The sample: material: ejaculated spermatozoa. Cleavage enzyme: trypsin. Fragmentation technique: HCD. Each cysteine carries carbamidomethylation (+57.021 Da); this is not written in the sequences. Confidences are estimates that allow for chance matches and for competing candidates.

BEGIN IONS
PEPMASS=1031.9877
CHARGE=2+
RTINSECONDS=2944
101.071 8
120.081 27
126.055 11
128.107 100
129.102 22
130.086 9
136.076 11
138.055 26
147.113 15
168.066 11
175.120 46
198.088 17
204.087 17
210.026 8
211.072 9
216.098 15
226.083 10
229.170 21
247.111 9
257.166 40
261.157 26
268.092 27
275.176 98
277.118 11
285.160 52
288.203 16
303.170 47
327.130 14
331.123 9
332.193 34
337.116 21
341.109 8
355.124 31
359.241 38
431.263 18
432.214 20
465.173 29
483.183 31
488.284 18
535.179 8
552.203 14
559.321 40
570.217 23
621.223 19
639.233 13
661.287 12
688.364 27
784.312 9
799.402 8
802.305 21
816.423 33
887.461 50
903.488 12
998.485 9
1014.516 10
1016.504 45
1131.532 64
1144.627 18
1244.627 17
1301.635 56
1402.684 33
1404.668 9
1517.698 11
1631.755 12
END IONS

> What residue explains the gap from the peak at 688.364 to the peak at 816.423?
The spacing of 128.059 matches glutamine (Q), whose residue mass is 128.059.

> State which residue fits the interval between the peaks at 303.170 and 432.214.
The match is glutamate (E): gap 129.044, residue mass 129.043.

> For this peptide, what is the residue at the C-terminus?
The residue is arginine (R).

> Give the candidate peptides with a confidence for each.
[Acetyl]-LFENDTGLDEAQEAEAIR
Assignment confidence: 90%
Also possible: none close

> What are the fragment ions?
128.107: a1, 275.176: a2, 1131.532: y10, 1301.635: y12, 285.160: b2-H2O, 887.461: y8, 303.170: b2, 175.120: y1, 1016.504: y9, 559.321: y5, 359.241: y3, 816.423: y7, 1402.684: y13, 120.081: F immonium, 688.364: y6, 432.214: b3, 488.284: y4, 288.203: y2, 661.287: b5, 1631.755: y15, 1517.698: y14, 277.118: internal FE, 331.123: internal NDT, 998.485: y9-H2O, 101.071: Q immonium, 799.402: y7-NH3

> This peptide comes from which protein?
Zinc finger MYND domain-containing protein 12 (ZMYND12, Q9H0C1), residues 269 to 286.

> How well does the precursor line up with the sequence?
Calc. m/z 1031.9818, error +5.7 ppm.

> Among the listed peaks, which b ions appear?
b2, b3 and b5.